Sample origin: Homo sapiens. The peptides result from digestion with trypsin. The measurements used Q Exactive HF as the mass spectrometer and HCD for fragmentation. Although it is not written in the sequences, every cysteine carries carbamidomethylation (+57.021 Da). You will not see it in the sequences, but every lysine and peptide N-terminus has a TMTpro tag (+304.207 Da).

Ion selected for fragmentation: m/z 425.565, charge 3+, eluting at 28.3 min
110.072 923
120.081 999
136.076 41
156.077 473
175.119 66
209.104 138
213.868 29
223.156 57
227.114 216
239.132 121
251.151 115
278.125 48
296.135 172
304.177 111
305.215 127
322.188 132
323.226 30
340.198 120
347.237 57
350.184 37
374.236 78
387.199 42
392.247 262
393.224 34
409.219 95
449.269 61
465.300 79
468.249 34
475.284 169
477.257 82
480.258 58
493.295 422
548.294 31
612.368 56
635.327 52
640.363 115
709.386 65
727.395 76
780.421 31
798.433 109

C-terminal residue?
H, that is, histidine.

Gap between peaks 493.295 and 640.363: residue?
The gap amounts to 147.068; the matching residue is phenylalanine (F) at residue mass 147.068.

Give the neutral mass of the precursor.
1273.673 Da, calculated as (m/z − 1.00728) × 3.

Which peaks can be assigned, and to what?
immonium H = 110.07, immonium F = 120.08, y1 = 156.08, y2-H2O = 209.10, int(HL-CO) = 223.16, y2 = 227.11, y4++ = 239.13, int(HL) = 251.15, int(SAH-H2O) = 278.13, int(SAH) = 296.14, whole tag = 305.22, y3-H2O = 322.19, y3 = 340.20, b1 = 392.25, int(AHLA) = 393.22, int(SAHL) = 409.22, a2 = 465.30, b6++ = 468.25, b2-H2O = 475.28, y4 = 477.26, b2 = 493.30, y5 = 548.29, a3 = 612.37, y6 = 635.33, b3 = 640.36, b4-H2O = 709.39, b4 = 727.40, b5-H2O = 780.42, b5 = 798.43

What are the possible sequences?
STFSAHLAH
ID confidence: 99%